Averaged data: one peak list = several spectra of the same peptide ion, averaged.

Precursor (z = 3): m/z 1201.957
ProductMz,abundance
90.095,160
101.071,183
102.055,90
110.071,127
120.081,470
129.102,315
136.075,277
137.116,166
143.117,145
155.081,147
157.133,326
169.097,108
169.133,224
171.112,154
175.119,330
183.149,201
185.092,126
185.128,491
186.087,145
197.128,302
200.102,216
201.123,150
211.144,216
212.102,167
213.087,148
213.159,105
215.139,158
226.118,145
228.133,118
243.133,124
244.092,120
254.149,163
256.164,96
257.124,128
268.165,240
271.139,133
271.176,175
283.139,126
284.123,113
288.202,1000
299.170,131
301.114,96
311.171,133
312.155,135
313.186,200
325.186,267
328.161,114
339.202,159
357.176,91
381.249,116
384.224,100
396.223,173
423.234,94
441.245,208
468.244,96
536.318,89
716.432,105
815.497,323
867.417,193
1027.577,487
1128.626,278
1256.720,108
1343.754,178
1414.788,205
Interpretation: ALAGAGLTC[Carbamidomethyl]TTFENGAEVLEALASKTPDVLLSDIR
Chance of being right: 0.90
Modifications: carbamidomethylation on C9
Backbone bonds with an ion: 14 of 34
Taxon: Escherichia coli
Order not shown by the fragments: A1-L2, L7-L22, P27-D28, L30-D33
Fragment matches:
imm(E)	102.055
imm(F)	120.081
internal GL-CO	143.117
a2	157.133
internal GL	171.112
y1	175.119
internal PD-CO	185.092
b2	185.128
internal GAG	186.087
internal LT-H2O	197.128
internal AGA	200.102
internal LS	201.123
internal PD	213.087
internal VL	213.159
internal LT	215.139
internal LE	243.133
internal EN	244.092
b3	256.164
internal AGAG	257.124
y2-NH3	271.176
y2	288.202
internal GAGL	299.170
internal ENG	301.114
internal PDV	312.155
b4	313.186
internal GAEV	357.176
b5	384.224
b6-H2O	423.234
b6	441.245
b7-H2O	536.318
y6	716.432
y7	815.497
y9	1027.577
y10	1128.626
y11	1256.720
y12	1343.754
y13	1414.788

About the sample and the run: Source species: Escherichia coli. Frag. method: HCD.